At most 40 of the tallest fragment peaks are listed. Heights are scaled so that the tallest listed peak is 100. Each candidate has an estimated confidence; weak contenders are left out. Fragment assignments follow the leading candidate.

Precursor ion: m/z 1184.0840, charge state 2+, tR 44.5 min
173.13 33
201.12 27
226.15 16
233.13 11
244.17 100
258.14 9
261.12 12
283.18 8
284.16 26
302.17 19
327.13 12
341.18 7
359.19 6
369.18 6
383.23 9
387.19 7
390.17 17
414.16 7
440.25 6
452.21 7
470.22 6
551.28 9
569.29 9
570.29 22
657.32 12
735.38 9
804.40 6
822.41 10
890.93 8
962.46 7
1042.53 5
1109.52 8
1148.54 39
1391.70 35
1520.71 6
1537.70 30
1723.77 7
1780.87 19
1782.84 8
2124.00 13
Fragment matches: 173.13 (a2), 201.12 (b2), 226.15 (y2-H2O), 233.13 (internal PY-CO), 244.17 (y2), 258.14 (internal TVG), 261.12 (internal PY), 283.18 (internal PGK), 284.16 (b3-H2O), 302.17 (b3), 327.13 (internal PND), 341.18 (y3-H2O), 359.19 (y3), 383.23 (b4-H2O), 387.19 (internal TVGE), 390.17 (internal EPY), 414.16 (internal SPND), 440.25 (b5-H2O), 569.29 (b6-H2O), 570.29 (y5), 657.32 (y6), 890.93 (y16 2+), 962.46 (y9), 1109.52 (y10), 1391.70 (y13), 1780.87 (y16), 2124.00 (b20)
Best hit: TVTVGEPYEPGKFSAFSPNDPK (prob. 99%)
Mods: none
Chemical formula: C108H159N25O35
Bonds covered: 10 of 21
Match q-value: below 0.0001

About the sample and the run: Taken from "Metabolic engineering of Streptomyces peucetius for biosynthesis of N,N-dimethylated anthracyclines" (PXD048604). The sample comes from Streptomyces peucetius subsp. caesius. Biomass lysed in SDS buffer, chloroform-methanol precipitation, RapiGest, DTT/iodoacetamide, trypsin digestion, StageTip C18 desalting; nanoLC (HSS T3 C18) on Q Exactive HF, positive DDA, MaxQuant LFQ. Protein digestion was performed with trypsin. Measured on Q Exactive HF (HCD).